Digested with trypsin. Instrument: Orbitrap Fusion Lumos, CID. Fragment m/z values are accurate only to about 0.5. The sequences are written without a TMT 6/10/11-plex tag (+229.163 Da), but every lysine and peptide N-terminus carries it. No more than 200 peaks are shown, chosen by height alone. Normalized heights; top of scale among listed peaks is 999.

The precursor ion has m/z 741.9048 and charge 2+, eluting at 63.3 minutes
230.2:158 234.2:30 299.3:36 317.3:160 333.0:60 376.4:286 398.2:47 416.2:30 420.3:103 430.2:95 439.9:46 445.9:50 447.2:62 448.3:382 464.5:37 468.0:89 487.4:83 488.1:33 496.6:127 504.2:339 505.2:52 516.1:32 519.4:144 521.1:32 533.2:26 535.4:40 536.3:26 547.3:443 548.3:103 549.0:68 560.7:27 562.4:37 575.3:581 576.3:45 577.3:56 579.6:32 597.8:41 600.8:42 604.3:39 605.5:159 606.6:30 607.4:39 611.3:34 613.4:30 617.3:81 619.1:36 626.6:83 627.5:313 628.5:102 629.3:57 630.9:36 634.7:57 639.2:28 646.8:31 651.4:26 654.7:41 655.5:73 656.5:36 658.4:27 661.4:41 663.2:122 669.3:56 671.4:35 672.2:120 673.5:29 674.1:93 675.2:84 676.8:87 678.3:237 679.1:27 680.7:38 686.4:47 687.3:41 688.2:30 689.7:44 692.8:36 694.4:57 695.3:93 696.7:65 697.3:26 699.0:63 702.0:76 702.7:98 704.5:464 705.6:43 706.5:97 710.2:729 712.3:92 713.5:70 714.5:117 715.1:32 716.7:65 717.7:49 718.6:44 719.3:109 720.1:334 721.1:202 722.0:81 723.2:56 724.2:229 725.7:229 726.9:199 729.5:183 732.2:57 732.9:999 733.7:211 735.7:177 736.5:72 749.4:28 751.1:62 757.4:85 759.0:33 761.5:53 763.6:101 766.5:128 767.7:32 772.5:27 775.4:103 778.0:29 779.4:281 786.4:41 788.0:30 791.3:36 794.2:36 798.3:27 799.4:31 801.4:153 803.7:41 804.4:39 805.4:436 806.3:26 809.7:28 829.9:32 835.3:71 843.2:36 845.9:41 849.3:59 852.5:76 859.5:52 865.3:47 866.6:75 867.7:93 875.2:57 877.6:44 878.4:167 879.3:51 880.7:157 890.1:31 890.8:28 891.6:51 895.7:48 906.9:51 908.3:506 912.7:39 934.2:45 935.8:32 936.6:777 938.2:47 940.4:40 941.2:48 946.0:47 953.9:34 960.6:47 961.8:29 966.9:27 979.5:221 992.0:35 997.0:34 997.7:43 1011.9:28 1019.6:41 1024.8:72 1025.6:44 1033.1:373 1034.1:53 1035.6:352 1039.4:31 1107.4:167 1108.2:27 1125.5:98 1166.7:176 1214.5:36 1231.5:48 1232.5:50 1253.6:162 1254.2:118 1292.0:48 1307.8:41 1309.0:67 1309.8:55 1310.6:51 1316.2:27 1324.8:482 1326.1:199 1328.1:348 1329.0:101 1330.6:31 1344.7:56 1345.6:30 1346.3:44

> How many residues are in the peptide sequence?
The peptide has 9 residues.

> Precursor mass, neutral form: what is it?
M = (m/z − 1.00728) × 2 = 1481.795 Da.

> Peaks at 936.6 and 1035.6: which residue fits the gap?
The two peaks differ by 99.0; this matches valine (V), residue mass 99.1.

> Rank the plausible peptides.
  SMVMTEAQK (99%)

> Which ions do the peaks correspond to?
317.3 → b1
376.4 → y1
420.3 → a2
430.2 → b2-H2O
448.3 → b2
504.2 → y2
505.2 → y2 M+1
519.4 → a3
547.3 → b3
548.3 → b3 M+1
575.3 → y3
576.3 → y3 M+1
678.3 → b4
679.1 → b4 M+1
686.4 → y4-H2O
704.5 → y4
705.6 → y4 M+1
732.9 → prec-H2O++
779.4 → b5
805.4 → y5
806.3 → y5 M+1
936.6 → y6
979.5 → b7
1035.6 → y7
1107.4 → b8
1166.7 → y8

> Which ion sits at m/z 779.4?
m/z 779.4, ion b5, the first 5 residues (SMVMT), charge 1+.

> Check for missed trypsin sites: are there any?
No site was missed.

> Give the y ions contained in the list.
y1, y2, y3, y4, y5, y6, y7 and y8.